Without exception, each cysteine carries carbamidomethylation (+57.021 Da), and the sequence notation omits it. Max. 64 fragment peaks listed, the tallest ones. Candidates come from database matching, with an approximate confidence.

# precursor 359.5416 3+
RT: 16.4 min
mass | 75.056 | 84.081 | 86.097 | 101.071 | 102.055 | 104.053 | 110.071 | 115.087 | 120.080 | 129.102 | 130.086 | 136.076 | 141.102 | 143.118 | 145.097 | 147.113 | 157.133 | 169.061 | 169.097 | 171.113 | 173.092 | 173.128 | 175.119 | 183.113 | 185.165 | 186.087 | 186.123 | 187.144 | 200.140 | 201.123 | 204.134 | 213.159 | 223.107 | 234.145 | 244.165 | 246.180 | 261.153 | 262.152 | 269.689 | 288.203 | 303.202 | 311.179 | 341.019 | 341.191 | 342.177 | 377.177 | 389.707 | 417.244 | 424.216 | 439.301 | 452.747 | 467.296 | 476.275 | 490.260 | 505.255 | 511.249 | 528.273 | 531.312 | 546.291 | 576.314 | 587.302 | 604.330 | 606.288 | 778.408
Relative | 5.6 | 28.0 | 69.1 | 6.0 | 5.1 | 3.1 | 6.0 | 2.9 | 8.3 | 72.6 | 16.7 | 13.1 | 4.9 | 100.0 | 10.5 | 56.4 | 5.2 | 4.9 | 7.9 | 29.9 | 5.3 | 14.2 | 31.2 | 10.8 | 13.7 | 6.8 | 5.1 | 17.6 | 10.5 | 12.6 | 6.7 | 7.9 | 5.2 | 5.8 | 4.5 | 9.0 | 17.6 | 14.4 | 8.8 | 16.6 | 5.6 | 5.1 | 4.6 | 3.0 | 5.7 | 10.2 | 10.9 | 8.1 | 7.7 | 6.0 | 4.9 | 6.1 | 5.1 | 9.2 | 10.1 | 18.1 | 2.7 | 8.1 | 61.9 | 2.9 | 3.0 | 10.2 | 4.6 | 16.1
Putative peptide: VAKPAVSYGGK
Probability: 0.99
Modified residues: none; Chemical formula: C49H81N13O14; Backbone bonds with an ion: 8 of 10
Peak identities: 147.11: y1, 204.13: y2, 261.15: y3, 424.22: y4, 511.25: y5, 778.41: y8, 389.71: y8++, 171.11: b2, 467.30: b5, 129.10: y1-H2O, 130.09: y1-NH3, 186.12: y2-H2O, 141.10: b3-H2O++, 143.12: a2, 439.30: a5, 84.08: immonium K-NH3, 136.08: immonium Y

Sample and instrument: Protease used: trypsin.